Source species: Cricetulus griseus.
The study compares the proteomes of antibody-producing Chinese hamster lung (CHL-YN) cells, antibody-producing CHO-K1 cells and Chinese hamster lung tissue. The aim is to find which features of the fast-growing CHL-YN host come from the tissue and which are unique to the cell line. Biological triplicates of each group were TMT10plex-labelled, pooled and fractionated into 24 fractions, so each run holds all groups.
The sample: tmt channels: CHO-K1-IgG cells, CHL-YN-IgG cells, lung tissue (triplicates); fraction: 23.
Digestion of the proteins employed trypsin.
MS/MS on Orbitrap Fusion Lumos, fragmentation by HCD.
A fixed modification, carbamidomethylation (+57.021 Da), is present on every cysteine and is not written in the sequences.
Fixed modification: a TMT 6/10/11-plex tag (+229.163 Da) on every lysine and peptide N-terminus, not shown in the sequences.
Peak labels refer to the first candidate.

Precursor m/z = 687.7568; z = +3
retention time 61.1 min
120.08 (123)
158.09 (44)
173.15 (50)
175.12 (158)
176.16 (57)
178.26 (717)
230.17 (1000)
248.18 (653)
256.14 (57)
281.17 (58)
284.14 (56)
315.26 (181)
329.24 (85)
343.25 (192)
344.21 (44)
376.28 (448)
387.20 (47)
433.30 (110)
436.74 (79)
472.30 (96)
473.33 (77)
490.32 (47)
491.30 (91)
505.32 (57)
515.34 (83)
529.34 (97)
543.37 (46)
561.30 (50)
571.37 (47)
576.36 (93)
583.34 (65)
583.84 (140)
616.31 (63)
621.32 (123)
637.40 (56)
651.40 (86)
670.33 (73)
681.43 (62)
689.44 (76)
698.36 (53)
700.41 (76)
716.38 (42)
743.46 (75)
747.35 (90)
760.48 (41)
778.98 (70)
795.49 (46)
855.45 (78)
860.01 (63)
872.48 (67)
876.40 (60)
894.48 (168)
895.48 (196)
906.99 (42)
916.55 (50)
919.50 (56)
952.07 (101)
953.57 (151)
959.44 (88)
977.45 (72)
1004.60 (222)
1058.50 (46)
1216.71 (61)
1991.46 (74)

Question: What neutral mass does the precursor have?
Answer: 2060.249 Da, calculated as (m/z − 1.00728) × 3.

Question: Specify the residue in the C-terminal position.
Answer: Glutamate, symbol E.

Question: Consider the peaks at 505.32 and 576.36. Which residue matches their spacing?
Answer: The distance between the peaks is 71.04, which fits the residue mass of alanine (A), 71.04.

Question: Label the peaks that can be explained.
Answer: 230.17 whole tag, 1004.60 y7, 343.25 b1, 315.26 a1, 120.08 imm(F), 529.34 b5++, 472.30 b2, 576.36 y3, 651.40 b7++, 689.44 y4, 700.41 b4, 743.46 b9++, 778.98 b10++, 860.01 y11++, 681.43 y8++, 505.32 y2, 571.37 b3, 795.49 y10++, 543.37 a3, 760.48 y5

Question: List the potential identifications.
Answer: IEVEKPFAIAKE
Probability correct: 99%
Other candidates: -

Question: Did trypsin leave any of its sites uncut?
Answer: Yes; the enzyme missed 1, after K11.

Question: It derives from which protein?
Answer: Peptidyl-prolyl cis-trans isomerase (Ppib, G3H533), residues 205 to 216.

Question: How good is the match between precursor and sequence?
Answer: Error -0.2 ppm vs. calculated m/z 687.7569.